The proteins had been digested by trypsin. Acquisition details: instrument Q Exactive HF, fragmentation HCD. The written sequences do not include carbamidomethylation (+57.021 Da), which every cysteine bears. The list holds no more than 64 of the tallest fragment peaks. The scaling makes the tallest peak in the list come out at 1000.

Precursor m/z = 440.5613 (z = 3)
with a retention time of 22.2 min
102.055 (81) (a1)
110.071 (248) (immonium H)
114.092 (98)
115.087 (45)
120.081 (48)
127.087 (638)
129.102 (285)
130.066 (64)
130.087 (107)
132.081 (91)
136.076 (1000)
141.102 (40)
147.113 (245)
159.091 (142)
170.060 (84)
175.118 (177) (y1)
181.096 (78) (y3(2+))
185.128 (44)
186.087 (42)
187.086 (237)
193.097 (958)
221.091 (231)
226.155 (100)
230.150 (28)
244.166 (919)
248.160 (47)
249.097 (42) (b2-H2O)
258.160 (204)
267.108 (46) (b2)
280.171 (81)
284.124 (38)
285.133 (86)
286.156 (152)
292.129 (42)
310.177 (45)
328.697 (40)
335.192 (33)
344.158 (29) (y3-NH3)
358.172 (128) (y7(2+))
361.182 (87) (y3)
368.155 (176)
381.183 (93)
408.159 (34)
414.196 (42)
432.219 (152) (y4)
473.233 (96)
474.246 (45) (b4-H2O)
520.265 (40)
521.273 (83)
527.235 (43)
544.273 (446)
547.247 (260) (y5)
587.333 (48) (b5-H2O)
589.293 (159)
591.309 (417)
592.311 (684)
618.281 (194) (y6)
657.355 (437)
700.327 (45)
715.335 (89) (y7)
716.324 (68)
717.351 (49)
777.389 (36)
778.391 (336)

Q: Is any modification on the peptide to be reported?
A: The answer is no.

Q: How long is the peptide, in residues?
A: A total of 12 residues.

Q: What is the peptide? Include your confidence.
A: EHKPLPADAADR [0.99]

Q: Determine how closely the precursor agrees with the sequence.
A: Against the calculated m/z of 440.5616, the error is -0.7 ppm.

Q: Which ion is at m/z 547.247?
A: The ion observed at m/z 547.247 is y5. It represents the last 5 residues (DAADR), charge 1+.